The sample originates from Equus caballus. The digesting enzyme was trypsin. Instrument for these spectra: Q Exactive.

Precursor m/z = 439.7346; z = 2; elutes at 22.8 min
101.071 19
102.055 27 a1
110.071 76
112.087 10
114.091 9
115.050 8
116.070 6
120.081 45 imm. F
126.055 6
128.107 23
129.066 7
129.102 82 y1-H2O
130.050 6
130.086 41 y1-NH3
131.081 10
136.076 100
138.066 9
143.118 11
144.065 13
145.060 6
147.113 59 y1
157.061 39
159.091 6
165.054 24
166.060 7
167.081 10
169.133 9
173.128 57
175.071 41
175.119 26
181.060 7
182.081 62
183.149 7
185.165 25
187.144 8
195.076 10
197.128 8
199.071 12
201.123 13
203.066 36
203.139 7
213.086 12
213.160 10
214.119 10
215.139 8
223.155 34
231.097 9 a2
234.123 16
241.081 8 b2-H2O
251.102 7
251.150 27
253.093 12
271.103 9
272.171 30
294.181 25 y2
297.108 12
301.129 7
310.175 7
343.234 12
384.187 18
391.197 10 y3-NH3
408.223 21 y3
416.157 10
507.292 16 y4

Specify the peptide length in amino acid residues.
Residues: 7.

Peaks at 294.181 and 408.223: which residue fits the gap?
A gap of 114.042 fits asparagine (N), residue mass 114.043.

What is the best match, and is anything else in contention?
EELVNFK (0.95)